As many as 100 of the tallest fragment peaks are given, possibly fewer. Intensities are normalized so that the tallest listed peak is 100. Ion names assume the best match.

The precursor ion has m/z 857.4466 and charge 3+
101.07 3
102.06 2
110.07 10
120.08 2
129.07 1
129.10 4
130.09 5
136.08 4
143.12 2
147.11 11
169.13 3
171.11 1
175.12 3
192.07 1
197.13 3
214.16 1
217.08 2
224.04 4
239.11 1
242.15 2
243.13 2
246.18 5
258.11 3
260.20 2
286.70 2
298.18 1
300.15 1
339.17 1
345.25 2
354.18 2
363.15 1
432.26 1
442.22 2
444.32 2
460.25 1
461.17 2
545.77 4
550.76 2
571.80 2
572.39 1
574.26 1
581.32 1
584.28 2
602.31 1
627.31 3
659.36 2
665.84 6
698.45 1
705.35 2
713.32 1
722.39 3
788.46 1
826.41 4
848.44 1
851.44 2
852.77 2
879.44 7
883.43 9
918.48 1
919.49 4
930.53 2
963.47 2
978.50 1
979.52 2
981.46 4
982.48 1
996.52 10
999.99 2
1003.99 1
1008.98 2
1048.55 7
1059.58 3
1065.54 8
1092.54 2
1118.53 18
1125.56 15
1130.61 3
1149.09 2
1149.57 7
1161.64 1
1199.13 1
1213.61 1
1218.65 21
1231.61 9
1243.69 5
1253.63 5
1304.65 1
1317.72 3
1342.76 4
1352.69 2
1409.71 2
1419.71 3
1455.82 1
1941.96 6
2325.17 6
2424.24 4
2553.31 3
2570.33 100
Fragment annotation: 147.11: y1 +K | 246.18: y2 +V | 572.39: y5 +RGI | 286.70: y5^2+ | 788.46: y7 +TD | 919.49: y8 +M | 460.25: y8^2+ | 1048.55: y9 +E | 1161.64: y10 +I | 581.32: y10^2+ | 1218.65: y11 +G | 1317.72: y12 +V | 659.36: y12^2+ | 584.28: b5 | 713.32: b6 +E | 826.41: b7 +L | 883.43: b8 +G | 442.22: b8^2+ | 996.52: b9 +L | 1125.56: b10 +E | 1253.63: b11 +Q | 627.31: b11^2+ | 1352.69: b12 +V | 1409.71: b13 +G | 705.35: b13^2+ | 999.99: b18^2+ | 2325.17: b21 +RGI | 2424.24: b22 +V | 129.10: y1-H2O | 130.09: y1-NH3 | 978.50: b9-H2O | 851.44: precursor-H2O^3+ | 2570.33: precursor | 300.15: int. ELG | 101.07: imm. Q | 102.06: imm. E
Candidate: RPNTDELGLEQVGIEMTDRGIVK 0.99
Modified residues: none
Theoretical neutral mass: 2569.3170 Da
Precursor error: +0.4 ppm
Bond coverage: 15 of 22
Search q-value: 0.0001
Protein: Dihydrolipoyl dehydrogenase (pdhD, P21880)
Taxon: Bacillus subtilis
Observed mass: 2569.318 Da

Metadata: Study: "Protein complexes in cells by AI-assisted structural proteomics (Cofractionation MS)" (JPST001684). Source organism: Bacillus subtilis subsp. subtilis str. 168. Experimental condition: strain: 168. The sample was digested using trypsin. The data come from Q Exactive.